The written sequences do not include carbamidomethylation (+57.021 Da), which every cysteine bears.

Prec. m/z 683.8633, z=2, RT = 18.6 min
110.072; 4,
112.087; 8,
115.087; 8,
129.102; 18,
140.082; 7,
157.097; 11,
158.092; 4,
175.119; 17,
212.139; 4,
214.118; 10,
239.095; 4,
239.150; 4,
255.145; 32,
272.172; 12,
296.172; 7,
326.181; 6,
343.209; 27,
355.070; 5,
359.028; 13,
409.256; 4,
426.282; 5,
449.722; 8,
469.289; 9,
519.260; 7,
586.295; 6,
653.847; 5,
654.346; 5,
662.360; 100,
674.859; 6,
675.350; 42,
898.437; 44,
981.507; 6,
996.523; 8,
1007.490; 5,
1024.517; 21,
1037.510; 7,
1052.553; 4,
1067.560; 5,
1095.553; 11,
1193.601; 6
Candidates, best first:
* [Carbamyl]-LGVRPSQGGEAPR	0.99
Theoretical neutral mass: 1365.7113 Da | Error: +0.5 ppm | Share of listed intensity explained: 64% | From protein: Fibronectin (FN1, P02751) | Precursor neutral mass: 1365.712 Da
Annotated peaks: 175.12: y(1) +R, 272.17: y(2) +P, 343.21: y(3) +A, 586.30: y(6) +GGE, 898.44: y(9) +PSQ, 449.72: y(9) 2+, 157.10: b(1) +[Carbamyl]-L, 214.12: b(2) +G, 469.29: b(4) +VR, 1024.52: b(10), 1095.55: b(11) +A, 158.09: y(1)-NH3, 255.15: y(2)-NH3, 326.18: y(3)-NH3, 1037.51: y(10)-NH3, 519.26: y(10)-NH3 2+, 1193.60: y(12)-NH3, 1007.49: b(10)-NH3, 129.10: a(1), 996.52: a(10), 1067.56: a(11), 674.86: parent-H2O 2+, 675.35: parent-NH3 2+, 112.09: imm R-NH3

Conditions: Material from Homo sapiens was analysed. The sample: material: lung tissue; clinical group: adjacent non-tumor lung; method: label-free LC-MS/MS, Q Exactive, basic reversed-phase fractionation; fraction: bRPLC fraction 04. The protein sample was treated with trypsin for digestion. Method used for fragmentation: HCD.